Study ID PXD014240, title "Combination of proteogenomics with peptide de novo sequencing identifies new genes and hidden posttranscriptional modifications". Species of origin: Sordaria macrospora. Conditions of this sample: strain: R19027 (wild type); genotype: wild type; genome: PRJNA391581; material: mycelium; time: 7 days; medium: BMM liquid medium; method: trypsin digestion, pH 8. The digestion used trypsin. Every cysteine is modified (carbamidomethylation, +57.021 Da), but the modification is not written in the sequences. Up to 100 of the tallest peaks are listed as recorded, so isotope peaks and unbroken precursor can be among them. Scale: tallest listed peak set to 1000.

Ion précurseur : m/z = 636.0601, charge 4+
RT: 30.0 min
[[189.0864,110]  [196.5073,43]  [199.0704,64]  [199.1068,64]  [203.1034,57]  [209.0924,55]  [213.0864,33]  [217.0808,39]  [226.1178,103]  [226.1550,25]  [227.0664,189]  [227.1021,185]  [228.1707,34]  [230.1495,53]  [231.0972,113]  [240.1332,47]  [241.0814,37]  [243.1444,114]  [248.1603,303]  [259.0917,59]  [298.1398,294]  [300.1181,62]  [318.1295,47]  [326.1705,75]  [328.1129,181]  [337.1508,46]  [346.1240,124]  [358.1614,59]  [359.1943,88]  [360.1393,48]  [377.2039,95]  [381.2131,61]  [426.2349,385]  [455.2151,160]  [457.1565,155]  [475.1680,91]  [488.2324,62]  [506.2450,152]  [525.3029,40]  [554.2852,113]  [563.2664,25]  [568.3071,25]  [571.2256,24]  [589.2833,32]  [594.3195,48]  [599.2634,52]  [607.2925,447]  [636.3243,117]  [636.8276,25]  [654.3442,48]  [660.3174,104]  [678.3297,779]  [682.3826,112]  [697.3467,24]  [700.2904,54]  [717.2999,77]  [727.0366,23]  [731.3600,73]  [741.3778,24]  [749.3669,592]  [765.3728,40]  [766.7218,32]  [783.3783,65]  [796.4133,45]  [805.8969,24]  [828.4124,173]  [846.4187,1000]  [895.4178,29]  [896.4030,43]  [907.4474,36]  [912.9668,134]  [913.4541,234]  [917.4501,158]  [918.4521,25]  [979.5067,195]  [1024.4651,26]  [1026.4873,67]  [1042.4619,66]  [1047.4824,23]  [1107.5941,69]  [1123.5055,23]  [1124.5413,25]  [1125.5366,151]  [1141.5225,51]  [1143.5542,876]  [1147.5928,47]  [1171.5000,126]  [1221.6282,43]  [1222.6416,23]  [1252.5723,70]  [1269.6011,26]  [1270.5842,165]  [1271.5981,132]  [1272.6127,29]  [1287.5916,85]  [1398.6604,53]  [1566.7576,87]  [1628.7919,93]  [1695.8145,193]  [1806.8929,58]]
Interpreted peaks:
y(2) +TK 248.1603
y(3) +E 377.2039
y(4) +E 506.2450
y(5) +T 607.2925
y(6) +A 678.3297
y(7) +A 749.3669
y(8) +P 846.4187
y(9) +A 917.4501
y(11) +PE 1143.5542
y(15) 1628.7919
y(17)^2 +PV 912.9668
b(3) +[Acetyl]-SDT 346.1240
b(4) +E 475.1680
b(6) +NK 717.2999
b(9) +PVE 1042.4619
b(10) +E 1171.5000
b(11) +V 1270.5842
b(12) +K 1398.6604
b(15) +PEA 1695.8145
b(21)^3 765.3728
y(2)-H2O 230.1495
y(3)-H2O 359.1943
y(4)-H2O 488.2324
y(5)-H2O 589.2833
y(6)-H2O 660.3174
y(7)-H2O 731.3600
y(8)-H2O 828.4124
y(11)-H2O 1125.5366
y(11)-H2O^2 563.2664
y(14)-H2O^2 741.3778
y(15)-H2O^2 805.8969
y(17)-H2O 1806.8929
b(2)-H2O 227.0664
b(3)-H2O 328.1129
b(4)-H2O 457.1565
b(6)-NH3 700.2904
b(8)-H2O 895.4178
b(8)-NH3 896.4030
b(9)-H2O 1024.4651
b(11)-H2O 1252.5723
a(2) 217.0808
a(3) 318.1295
internal-PE-CO 199.1068
internal-TE-CO 203.1034
internal-PE-H2O 209.0924
internal-TE-H2O 213.0864
internal-KP 226.1550
internal-PE 227.1021
internal-VK 228.1707
internal-TE 231.0972
internal-APA 240.1332
internal-EE-H2O 241.0814
internal-NK 243.1444
internal-EE 259.0917
internal-PEA 298.1398
internal-PVE 326.1705
internal-VEE 358.1614
internal-TEE 360.1393
internal-KPEA 426.2349
internal-PVEE 455.2151
internal-PVEEV 554.2852
internal-PAATEE 599.2634
y(9)+i 918.4521
b(11)+i 1271.5981
b(11)+2i 1272.6127
Best match: [Acetyl]-SDTENKPVEEVKPEAPAATEETK
Match confidence: 0.99
Modified residues: acetylation on the N-terminus
Elemental formula: C107H173N27O44
Calculated monoisotopic mass: 2540.2130 Da
Mass error: -0.7 ppm
Backbone bonds with an ion: 16 of 22
Protein: RanBD1 domain-containing protein (SMACR_01879, A0A8S8ZYP0)
Location: 2-24
Organism: Sordaria macrospora
Observed mass: 2540.211 Da